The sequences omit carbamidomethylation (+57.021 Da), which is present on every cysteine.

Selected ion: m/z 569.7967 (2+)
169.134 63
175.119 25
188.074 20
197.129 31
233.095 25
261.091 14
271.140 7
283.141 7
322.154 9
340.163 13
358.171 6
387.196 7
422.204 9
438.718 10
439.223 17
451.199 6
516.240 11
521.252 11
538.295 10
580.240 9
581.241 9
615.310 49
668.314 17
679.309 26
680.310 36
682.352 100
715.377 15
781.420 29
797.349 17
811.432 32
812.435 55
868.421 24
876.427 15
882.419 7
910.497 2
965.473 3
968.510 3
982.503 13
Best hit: GVNSVGSVYTR
Conf.: 0.99
Other candidates: n/a
PTMs: none | Mass error: +0.9 ppm | Matched intensity: 30% | Bond coverage: 7 of 10 | Precursor neutral mass: 1137.579 Da
Ions assigned: 175.119 is y1 | 271.140 is b3 | 340.163 is b4-H2O | 358.171 is b4 | 422.204 is y3-NH3 | 439.223 is y3 | 538.295 is y4 | 682.352 is y6 | 781.420 is y7 | 965.473 is y9-NH3 | 982.503 is y9

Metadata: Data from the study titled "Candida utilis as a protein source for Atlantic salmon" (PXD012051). Species sampled: Salmo salar. Recorded for this sample: material: blood plasma. Proteins were digested with trypsin. The spectra were recorded on Q Exactive.